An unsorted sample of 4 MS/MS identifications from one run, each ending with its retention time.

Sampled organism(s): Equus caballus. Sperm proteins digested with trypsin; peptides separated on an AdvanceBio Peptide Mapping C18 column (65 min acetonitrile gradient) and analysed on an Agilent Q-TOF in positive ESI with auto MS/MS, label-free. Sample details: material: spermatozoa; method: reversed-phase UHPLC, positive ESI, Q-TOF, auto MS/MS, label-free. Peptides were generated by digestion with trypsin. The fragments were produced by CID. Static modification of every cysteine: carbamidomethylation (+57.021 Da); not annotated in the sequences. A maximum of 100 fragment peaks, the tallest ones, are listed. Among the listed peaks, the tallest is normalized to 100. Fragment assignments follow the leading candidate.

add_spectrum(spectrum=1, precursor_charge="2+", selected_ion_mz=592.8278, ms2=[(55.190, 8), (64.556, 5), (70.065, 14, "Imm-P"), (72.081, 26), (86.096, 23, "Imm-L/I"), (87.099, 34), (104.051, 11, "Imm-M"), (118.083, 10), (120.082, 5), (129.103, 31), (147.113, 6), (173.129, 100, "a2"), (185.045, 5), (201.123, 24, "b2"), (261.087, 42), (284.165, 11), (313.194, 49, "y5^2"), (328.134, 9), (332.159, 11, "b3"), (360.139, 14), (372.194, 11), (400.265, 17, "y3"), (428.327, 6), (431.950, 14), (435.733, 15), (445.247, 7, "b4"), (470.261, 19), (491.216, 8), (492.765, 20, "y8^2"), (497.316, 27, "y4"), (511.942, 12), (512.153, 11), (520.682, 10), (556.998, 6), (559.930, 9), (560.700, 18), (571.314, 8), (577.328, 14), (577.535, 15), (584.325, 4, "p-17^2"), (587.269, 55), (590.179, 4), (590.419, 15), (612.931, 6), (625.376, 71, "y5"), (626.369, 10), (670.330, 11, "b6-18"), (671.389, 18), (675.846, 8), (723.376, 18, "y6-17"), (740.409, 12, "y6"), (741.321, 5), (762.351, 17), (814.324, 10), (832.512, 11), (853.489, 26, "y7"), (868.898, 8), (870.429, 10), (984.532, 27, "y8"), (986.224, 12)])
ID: SIMLDQPKPR
Confidence: 99%
Retention time: 13.1 min

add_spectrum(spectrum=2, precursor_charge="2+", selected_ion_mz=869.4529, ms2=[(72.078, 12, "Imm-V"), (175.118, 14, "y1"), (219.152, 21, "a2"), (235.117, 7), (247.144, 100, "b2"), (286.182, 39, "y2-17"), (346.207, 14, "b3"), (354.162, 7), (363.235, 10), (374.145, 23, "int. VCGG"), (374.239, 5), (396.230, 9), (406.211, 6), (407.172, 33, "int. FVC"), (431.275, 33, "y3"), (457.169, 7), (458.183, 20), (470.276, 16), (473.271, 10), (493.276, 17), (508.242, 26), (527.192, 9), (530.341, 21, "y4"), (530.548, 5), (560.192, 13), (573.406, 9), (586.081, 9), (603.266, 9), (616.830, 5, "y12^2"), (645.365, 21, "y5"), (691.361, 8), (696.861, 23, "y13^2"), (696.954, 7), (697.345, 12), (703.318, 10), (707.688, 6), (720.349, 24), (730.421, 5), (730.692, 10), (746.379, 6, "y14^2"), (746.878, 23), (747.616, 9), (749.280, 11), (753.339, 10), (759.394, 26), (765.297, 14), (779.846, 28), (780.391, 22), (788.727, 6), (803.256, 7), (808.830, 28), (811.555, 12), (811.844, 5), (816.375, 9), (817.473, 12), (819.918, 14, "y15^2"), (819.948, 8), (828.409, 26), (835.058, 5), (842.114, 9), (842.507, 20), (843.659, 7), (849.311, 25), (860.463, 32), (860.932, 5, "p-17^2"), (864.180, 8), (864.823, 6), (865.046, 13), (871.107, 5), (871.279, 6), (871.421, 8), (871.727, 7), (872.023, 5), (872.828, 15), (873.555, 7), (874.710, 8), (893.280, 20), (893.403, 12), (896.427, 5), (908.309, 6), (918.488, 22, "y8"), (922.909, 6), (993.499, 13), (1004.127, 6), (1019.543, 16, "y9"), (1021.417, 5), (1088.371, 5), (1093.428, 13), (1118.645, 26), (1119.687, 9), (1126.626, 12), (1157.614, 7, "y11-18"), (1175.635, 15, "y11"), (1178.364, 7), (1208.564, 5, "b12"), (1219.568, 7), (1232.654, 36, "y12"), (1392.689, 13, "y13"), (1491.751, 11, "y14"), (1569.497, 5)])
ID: VFVCGGVTTATDVQKR
Confidence: 99%
Retention time: 15.2 min

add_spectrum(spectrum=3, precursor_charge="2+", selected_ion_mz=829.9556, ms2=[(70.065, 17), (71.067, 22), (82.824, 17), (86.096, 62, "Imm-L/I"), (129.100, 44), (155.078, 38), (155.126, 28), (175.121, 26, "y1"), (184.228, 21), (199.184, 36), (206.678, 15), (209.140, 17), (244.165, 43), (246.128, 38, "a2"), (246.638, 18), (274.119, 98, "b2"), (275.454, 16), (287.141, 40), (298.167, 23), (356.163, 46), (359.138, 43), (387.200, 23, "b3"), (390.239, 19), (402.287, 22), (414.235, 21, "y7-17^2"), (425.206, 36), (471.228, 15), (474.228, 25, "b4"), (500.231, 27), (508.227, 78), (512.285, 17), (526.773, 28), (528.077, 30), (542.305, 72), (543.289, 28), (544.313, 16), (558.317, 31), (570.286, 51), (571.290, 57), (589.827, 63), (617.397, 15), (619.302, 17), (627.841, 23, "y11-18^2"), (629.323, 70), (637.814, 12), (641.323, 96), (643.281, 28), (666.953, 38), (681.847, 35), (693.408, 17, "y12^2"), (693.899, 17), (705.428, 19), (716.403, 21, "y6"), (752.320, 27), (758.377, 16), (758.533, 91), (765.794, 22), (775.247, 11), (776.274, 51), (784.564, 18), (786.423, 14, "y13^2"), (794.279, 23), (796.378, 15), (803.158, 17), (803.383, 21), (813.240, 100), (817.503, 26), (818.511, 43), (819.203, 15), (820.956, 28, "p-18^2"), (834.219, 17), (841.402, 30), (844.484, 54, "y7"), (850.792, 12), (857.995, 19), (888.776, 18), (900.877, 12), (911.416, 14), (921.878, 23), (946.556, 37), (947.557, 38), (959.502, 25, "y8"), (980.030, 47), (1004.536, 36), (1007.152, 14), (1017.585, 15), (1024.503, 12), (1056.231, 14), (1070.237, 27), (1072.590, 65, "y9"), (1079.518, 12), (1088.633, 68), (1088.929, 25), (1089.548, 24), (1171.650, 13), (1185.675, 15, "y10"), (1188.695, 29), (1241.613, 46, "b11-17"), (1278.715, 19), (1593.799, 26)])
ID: SWLSIIDKGEELLR
Confidence: 99%
Retention time: 29.5 min

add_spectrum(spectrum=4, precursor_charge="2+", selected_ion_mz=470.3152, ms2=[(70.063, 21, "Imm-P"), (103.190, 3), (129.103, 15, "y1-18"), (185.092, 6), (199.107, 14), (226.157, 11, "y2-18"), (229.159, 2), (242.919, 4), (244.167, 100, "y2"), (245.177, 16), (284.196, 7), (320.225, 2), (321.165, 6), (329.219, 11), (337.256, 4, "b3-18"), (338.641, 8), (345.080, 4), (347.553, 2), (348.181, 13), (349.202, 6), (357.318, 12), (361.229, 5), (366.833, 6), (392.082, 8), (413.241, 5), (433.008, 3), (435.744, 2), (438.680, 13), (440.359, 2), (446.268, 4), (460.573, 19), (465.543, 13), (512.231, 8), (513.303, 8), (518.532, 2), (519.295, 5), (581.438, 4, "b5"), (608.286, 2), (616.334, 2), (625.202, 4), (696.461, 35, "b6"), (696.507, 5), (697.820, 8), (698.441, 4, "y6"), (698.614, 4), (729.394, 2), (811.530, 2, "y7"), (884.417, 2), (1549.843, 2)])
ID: KLIILDPK
Confidence: 98%
Retention time: 17.5 min